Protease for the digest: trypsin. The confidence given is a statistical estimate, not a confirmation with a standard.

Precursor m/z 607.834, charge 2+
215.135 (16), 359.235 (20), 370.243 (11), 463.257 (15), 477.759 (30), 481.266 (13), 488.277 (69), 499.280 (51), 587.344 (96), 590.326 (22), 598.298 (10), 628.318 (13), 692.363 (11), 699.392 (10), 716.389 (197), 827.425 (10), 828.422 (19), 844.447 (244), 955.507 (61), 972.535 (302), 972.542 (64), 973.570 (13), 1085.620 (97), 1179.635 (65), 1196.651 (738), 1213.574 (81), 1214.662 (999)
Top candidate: EIKQEVEALR (99%)
Modified residues: none | Formula: C52H91N15O18 | Cleavages seen: 7 of 9 | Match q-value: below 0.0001 | Measured neutral mass: 1213.653 Da | Residues the ladder does not order: A8-R10
Annotated peaks:
1214.662  parent
844.447  y7
716.389  y6
1085.620  y9
587.344  y5
488.277  y4
972.542  y8
955.507  y8-17
499.280  b4
477.759  y8-18^2+
359.235  y3
215.135  a2
628.318  b5
481.266  b4-18
370.243  int IKQ
827.425  y7-17